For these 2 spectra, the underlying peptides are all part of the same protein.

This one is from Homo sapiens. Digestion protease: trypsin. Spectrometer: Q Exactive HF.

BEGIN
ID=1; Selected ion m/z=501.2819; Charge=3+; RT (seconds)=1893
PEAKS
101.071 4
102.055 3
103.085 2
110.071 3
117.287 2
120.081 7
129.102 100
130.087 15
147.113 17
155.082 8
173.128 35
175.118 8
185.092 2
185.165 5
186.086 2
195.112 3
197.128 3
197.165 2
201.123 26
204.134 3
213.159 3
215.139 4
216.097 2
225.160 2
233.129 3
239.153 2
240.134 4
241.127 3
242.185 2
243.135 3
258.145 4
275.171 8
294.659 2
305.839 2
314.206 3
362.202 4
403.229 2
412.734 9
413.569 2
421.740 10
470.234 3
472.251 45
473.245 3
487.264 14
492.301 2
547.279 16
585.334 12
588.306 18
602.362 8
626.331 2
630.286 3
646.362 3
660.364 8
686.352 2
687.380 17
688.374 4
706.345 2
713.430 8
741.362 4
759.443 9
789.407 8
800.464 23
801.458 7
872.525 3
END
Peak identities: 147.113 y1, 275.171 y2, 362.202 y3, 547.279 y5, 660.364 y6, 789.407 y7, 472.251 b4, 585.334 b5, 713.430 b6, 421.740 b7^2, 129.102 y1-18, 130.087 y1-17, 258.145 y2-17, 241.127 b2-17, 412.734 b7-18^2, 101.071 imm Q, 102.055 imm E
Likeliest peptide: TRVDLKELGQSQK, probability 0.99

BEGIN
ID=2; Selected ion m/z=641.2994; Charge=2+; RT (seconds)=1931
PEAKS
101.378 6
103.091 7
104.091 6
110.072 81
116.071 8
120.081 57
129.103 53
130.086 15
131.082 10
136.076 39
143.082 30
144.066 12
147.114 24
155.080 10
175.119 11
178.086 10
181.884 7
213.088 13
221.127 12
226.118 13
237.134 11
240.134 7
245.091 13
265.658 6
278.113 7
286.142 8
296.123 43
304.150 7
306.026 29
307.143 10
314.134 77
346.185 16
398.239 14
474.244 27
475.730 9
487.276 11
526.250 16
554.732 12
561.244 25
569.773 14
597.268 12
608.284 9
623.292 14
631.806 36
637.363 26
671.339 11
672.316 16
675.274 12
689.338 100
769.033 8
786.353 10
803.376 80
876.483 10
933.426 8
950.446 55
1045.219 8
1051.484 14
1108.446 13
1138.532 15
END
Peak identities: 147.114 y1, 307.143 y2, 689.338 y5, 803.376 y6, 950.446 y7, 475.730 y7^2, 1051.484 y8, 526.250 y8^2, 1138.532 y9, 569.773 y9^2, 144.066 b1, 129.103 y1-18, 130.086 y1-17, 671.339 y5-18, 672.316 y5-17, 786.353 y6-17, 933.426 y7-17, 213.088 b2-18, 314.134 b3-18, 116.071 a1, 304.150 a3, 120.081 imm F
Likeliest peptide: [Acetyl]-TSTFNPREC[Carbamidomethyl]K, probability 0.99

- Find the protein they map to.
  Na(+)/H(+) exchange regulatory cofactor NHE-RF3 (PDZK1, Q5T2W1).

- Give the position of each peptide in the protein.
  TSTFNPRECK (2-11), TRVDLKELGQSQK (98-110).

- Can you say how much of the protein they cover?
  The covered part amounts to 23 of 519 residues (4%).